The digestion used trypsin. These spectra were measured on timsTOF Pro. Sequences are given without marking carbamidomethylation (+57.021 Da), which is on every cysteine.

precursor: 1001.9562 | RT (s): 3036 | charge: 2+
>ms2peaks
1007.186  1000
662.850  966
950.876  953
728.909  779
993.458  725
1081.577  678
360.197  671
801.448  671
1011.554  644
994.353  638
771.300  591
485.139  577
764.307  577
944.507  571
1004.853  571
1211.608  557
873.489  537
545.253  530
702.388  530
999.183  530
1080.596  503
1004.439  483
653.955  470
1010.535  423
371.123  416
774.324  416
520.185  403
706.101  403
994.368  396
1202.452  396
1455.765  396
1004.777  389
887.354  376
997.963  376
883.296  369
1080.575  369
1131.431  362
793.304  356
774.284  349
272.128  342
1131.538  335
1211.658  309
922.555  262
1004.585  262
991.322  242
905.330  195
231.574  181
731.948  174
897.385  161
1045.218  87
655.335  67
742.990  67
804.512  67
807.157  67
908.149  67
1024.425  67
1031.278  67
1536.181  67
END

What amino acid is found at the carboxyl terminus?
Arginine, written R.

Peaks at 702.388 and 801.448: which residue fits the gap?
A difference of 99.060 is observed; it matches valine (V), residue mass 99.068.

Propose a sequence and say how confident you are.
GGGCSEMLMAHAVTQLANR
P(correct): 99%

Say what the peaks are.
y3 = 360.197; y6 = 702.388; y7 = 801.448; y10 = 1080.596; y11 = 1211.608; y12++ = 662.850; y13 = 1455.765; b10 = 994.368; b11 = 1131.431; b12 = 1202.452; y2-NH3 = 272.128; b8-H2O = 774.284; b9-H2O = 905.330; prec-NH3++ = 993.458

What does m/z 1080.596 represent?
What appears at m/z 1080.596 is y10, namely the last 10 residues (AHAVTQLANR), charge 1+.

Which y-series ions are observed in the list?
y3, y6, y7, y10, y11, y12 and y13.